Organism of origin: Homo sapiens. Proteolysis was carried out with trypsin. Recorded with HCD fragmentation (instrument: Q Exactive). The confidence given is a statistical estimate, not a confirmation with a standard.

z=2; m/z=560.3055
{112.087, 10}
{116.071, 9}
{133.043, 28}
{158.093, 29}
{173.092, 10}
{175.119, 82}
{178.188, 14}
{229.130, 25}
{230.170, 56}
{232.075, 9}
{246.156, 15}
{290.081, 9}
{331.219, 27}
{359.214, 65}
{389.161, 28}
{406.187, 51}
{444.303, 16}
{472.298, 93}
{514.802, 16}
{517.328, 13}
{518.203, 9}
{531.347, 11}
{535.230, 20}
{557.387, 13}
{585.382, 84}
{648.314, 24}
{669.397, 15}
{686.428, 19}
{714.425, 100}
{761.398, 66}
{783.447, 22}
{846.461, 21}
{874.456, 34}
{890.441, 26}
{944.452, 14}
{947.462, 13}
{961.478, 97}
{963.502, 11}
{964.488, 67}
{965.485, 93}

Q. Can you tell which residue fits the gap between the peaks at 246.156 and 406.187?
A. Subtraction gives 160.031, which matches the residue mass of cysteine (C) with carbamidomethylation (160.031).

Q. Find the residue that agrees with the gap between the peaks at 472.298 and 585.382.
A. The match is leucine or isoleucine (L/I): gap 113.084, residue mass 113.084.

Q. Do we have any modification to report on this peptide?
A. Yes. Present: a TMT 6/10/11-plex tag on the N-terminus and carbamidomethylation on C5.

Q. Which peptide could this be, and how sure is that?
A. (tmt)-ELIEC(cam)AR
Confidence: 99%

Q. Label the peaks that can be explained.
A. 112.087 [immonium R-NH3], 133.043 [immonium C(cam)], 158.093 [y1-NH3], 175.119 [y1], 229.130 [y2-NH3], 230.170 [intact tag], 232.075 [internal C(cam)A], 246.156 [y2], 290.081 [internal EC(cam)], 331.219 [a1], 359.214 [b1], 389.161 [y3-NH3], 406.187 [y3], 444.303 [a2], 472.298 [b2], 518.203 [y4-NH3], 535.230 [y4], 557.387 [a3], 585.382 [b3], 648.314 [y5], 686.428 [a4], 714.425 [b4], 761.398 [y6], 846.461 [a5], 874.456 [b5]

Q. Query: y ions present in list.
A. y1, y2, y3, y4, y5 and y6.

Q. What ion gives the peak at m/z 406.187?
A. m/z 406.187 represents y3, namely the last 3 residues (CAR), charge 1+.